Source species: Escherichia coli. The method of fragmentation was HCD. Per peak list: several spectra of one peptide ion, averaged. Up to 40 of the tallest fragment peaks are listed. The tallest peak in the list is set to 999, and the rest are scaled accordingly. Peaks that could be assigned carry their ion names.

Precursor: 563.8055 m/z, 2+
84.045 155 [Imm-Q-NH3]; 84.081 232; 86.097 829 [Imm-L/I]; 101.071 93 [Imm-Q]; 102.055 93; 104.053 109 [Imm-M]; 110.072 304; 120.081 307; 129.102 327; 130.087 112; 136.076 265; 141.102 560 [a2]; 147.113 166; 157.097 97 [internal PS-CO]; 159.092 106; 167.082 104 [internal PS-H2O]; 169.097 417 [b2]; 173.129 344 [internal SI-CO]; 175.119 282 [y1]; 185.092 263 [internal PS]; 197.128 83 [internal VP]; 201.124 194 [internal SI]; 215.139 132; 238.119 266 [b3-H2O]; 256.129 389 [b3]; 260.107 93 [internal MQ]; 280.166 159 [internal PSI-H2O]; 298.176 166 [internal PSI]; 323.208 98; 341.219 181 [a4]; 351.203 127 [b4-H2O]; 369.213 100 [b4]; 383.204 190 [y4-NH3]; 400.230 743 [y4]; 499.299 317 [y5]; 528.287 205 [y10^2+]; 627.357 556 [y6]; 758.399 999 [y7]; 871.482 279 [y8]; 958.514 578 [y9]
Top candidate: APSIMQVPGAR
Certainty: secure, 99%
Close rivals: none close
Elemental formula: C48H83N15O14S
Matched intensity: 81%
Protein: Glutamate-pyruvate aminotransferase AlaC (alaC, P77434)
Protein positions: 223-233